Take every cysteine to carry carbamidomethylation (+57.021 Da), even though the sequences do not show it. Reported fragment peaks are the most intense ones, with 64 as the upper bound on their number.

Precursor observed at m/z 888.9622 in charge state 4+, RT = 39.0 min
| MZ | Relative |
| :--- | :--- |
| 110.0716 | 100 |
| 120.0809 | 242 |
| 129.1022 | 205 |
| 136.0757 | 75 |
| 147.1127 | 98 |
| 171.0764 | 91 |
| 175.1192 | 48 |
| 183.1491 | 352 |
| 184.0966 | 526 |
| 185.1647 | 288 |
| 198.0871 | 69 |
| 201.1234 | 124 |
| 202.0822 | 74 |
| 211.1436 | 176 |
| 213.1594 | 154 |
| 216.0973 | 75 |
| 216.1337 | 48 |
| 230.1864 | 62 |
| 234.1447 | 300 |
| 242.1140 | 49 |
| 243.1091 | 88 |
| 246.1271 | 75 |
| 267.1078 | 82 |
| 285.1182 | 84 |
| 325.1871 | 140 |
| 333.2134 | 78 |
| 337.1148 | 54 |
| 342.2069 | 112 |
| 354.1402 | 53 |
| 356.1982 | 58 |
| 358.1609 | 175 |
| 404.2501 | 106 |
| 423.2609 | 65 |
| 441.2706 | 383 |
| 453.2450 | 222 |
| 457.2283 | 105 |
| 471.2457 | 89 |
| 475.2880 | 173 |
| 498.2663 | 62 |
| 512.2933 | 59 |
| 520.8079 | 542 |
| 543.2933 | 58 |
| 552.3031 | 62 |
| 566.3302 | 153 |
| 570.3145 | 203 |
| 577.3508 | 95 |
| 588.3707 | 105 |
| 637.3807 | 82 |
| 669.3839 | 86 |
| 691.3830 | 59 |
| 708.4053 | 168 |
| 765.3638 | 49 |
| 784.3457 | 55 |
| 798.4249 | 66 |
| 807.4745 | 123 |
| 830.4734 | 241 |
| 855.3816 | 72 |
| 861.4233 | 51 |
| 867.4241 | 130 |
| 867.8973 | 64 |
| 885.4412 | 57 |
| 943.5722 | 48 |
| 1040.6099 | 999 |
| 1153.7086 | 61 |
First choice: VLK[Succinyl]EVESVTPEHCIFASNTSALPINQIAAVSK
Certainty: very strong, 99%
Modifications: succinylation on K3; Molecular formula: C156H254N40O52S; Error: +0.4 ppm; Intensity explained: 75%; Protein: Trifunctional enzyme subunit alpha, mitochondrial (Hadha, Q8BMS1); Taxon: Mus musculus; Observed mass: 3551.820 Da; Order not fixed by the main ion series: V1-L2, S7-T9, P10-I14, F15-A21, P23-I24, N25-Q26
Peak assignments:
y1	147.1127
y2	234.1447
y3	333.2134
y4	404.2501
y5	475.2880
y6	588.3707
y8	830.4734
y10	1040.6099
y10^2	520.8079
y11^2	577.3508
b2	213.1594
b3	441.2706
b4	570.3145
b5	669.3839
b6	798.4249
b9^2	543.2933
b14^2	861.4233
y1-18	129.1022
y2-18	216.1337
y10-17^2	512.2933
b3-18	423.2609
b4-18	552.3031
a2	185.1647
internal LP-28	183.1491
internal NT-18	198.0871
internal VT	201.1234
internal SN	202.0822
internal LP	211.1436
internal NT	216.0973
internal NQ	243.1091
internal EH	267.1078
internal PIN	325.1871
internal K[Succinyl]E	358.1609
internal PINQ	453.2450
internal K[Succinyl]EV	457.2283
internal LK[Succinyl]E	471.2457
internal PINQI	566.3302
internal PEHCIF	784.3457
H immonium	110.0716
F immonium	120.0809

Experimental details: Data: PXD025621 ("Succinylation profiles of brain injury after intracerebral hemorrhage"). Sample organism: Mus musculus. The sample: strain: C57BL/6; material: brain tissue; treatment: sham (saline injection); time: 3 days after surgery; extract: succinyllysine-enriched peptides. Proteins were cut into peptides with trypsin. The spectra come from Q Exactive HF, and fragmentation was by HCD.